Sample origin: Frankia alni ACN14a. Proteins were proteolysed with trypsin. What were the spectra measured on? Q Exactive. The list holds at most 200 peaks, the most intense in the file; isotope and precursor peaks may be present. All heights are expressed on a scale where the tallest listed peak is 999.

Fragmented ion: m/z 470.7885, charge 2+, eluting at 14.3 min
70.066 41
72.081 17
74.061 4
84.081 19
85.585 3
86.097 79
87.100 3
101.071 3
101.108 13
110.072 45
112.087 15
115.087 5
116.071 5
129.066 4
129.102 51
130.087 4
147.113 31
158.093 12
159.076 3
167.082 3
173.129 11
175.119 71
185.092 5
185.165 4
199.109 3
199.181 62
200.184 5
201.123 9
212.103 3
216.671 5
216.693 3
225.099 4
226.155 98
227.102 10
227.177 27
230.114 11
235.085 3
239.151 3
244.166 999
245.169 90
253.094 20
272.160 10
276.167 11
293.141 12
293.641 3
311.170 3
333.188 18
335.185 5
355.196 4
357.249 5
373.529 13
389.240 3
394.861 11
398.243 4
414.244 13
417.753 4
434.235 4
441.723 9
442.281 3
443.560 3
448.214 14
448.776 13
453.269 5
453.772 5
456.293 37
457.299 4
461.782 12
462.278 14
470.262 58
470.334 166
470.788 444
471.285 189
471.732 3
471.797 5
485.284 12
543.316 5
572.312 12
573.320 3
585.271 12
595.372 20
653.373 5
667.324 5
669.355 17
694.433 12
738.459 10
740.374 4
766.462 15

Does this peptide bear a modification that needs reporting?
No modifications to list.

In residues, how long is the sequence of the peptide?
It has 8 residues.

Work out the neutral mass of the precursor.
The value is 939.562 Da, the product of (m/z − 1.00728) and 2.

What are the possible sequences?
ILDELLPK
Estimated probability: 0.90

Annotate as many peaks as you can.
| m/z | ion |
|---|---|
| 147.113 | y1 |
| 244.166 | y2 |
| 357.249 | y3 |
| 414.244 | y7^2 |
| 227.177 | b2 |
| 129.102 | y1-18 |
| 130.087 | y1-17 |
| 226.155 | y2-18 |
| 199.181 | a2 |
| 461.782 | prec-18^2 |
| 462.278 | prec-17^2 |
| 470.788 | prec^2 |
| 453.269 | internal ELLP |
| 70.066 | imm(P) |
| 84.081 | imm(K-17) |
| 86.097 | imm(L/I) |
| 101.108 | imm(K) |
| 87.100 | imm(L/I) iso1 |
| 200.184 | a2 iso1 |
| 245.169 | y2 iso1 |

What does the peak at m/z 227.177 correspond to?
The ion at m/z 227.177 is b2, corresponding to the first 2 residues (IL), charge 1+.

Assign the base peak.
At m/z 244.166 the ion is y2, which denotes the last 2 residues (PK), charge 1+.

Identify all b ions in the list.
b2.